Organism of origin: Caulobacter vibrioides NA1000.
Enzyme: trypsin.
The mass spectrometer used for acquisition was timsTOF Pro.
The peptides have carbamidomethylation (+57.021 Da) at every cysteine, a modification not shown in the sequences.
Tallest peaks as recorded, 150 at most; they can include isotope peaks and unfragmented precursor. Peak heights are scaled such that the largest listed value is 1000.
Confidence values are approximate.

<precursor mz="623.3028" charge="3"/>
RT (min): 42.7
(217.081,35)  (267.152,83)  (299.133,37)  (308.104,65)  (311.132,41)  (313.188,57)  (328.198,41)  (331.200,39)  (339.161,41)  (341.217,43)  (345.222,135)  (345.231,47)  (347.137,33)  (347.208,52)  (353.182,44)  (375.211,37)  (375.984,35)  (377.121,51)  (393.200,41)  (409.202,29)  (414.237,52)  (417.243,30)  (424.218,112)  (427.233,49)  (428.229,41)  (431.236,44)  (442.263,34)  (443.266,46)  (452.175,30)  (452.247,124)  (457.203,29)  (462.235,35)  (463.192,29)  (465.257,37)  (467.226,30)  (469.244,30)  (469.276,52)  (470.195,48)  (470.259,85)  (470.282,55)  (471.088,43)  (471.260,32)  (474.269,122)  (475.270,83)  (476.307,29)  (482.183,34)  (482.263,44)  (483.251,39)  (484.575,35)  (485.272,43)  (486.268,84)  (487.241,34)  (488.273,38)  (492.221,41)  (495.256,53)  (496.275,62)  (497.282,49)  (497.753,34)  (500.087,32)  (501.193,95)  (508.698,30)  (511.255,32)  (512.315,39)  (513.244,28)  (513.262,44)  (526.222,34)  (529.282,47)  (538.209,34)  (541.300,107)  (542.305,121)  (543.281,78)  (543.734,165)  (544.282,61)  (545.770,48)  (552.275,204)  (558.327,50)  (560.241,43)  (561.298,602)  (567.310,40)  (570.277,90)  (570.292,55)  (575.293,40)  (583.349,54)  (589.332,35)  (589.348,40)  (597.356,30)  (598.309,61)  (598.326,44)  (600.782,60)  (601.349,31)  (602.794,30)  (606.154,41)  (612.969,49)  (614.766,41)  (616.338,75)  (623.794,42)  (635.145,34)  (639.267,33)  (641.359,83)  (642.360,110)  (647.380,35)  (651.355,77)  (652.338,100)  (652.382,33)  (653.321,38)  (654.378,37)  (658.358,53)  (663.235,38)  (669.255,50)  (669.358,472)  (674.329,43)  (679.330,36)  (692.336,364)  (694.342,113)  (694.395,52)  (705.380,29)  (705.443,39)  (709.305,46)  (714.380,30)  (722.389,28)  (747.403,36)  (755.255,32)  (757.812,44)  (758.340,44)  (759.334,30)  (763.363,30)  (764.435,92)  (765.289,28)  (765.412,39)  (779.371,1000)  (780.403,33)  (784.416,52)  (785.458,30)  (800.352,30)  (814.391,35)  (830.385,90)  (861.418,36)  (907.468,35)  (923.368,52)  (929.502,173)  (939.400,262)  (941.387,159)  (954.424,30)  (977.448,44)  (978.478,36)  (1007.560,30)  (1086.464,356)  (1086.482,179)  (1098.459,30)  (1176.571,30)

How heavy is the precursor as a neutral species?
Computed: 1866.887 Da. Method: (m/z − 1.00728) × 3.

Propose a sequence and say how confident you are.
{"ELAQAGVIFCSMSEAVR": "confident"}

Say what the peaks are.
int(SE) = 217.081; int(FC) = 308.104; int(LAQ) = 313.188; y3-NH3 = 328.198; int(AGVI) = 341.217; y3 = 345.222; b4-H2O = 424.218; y8²⁺ = 470.195; y4 = 474.269; y4 13C = 475.270; a5 = 485.272; b5-H2O = 495.256; b5 = 513.262; y5-H2O = 543.281; y9²⁺ = 543.734; b6-H2O = 552.275; y5 = 561.298; b6 = 570.292; a7 = 641.359; b7-H2O = 651.355; b7-NH3 = 652.338; b7 = 669.358; y6-H2O = 674.329; y6 = 692.336; b8-H2O = 764.435; b8-NH3 = 765.412; y7 = 779.371; y16-NH3²⁺ = 861.418; b9 = 929.502; y8 = 939.400; y9 = 1086.464; b11 = 1176.571

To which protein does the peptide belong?
ABC transporter-associated protein SufB (sufB, A0A0H3C9H3), residues 150 to 166.

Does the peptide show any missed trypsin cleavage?
It has none.